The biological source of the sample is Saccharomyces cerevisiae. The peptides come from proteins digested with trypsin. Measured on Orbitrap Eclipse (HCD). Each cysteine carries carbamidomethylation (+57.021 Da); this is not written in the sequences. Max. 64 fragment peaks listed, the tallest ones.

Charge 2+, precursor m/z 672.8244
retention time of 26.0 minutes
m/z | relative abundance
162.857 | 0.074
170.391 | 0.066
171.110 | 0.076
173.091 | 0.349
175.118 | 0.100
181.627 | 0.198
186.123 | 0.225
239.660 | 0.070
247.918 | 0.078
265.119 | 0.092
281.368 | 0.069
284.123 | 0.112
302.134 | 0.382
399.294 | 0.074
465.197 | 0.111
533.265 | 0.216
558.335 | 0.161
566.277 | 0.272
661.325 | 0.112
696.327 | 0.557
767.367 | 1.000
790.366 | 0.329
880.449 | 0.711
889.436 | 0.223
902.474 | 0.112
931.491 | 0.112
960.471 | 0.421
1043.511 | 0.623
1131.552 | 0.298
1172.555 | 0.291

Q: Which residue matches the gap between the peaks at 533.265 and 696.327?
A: The residue matching the gap of 163.062 is tyrosine (Y), residue mass 163.063.

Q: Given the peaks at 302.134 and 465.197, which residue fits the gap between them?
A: The gap is 163.063, which matches tyrosine (Y), residue mass 163.063.

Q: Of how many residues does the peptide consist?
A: Peptide length = 11 residues.

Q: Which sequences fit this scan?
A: {"TAEYLAYQTER": 0.99}

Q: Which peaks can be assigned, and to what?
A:
* 175.12 = y1
* 533.27 = y4
* 696.33 = y5
* 767.37 = y6
* 880.45 = y7
* 1043.51 = y8
* 1172.56 = y9
* 173.09 = b2
* 302.13 = b3
* 465.20 = b4
* 284.12 = b3-H2O

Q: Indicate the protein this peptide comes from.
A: V-type proton ATPase subunit B (VMA2, P16140), residues 262 to 272.

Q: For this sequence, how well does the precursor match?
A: Theoretical m/z = 672.8251, thus error = -1.1 ppm.

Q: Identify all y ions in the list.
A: y1, y4, y5, y6, y7, y8 and y9.

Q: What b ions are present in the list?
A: b2, b3 and b4.